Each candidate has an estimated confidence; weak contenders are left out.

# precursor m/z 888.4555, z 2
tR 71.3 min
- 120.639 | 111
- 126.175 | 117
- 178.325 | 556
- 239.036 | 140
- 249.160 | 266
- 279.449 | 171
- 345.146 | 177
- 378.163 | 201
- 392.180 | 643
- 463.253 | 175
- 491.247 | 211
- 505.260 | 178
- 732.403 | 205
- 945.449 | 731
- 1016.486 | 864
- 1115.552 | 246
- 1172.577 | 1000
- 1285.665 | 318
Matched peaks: y(9) = 945.449 | y(10) +A = 1016.486 | y(11) +V = 1115.552 | y(12) +G = 1172.577 | y(13) +L = 1285.665 | b(3) +LYD = 392.180 | b(4) +V = 491.247 | a(2) = 249.160 | a(4) = 463.253 | internal YDV = 378.163
Top hit: LYDVLGVAPDASDAEIK (prob. 0.90)
Molecular formula: C79H126N18O28; Error: -1.4 ppm; Explained intensity: 74%; Observed mass: 1774.896 Da; Residues the ladder does not order: L1-D3, P9-K17

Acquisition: Species listed for the study: Yarrowia lipolytica and Rhodotorula toruloides. Sample conditions: strain: IFO0880; material: cells; method: label-free data-dependent acquisition, Orbitrap Fusion Lumos. Digestion was done with trypsin. MS2 fragmentation method: HCD.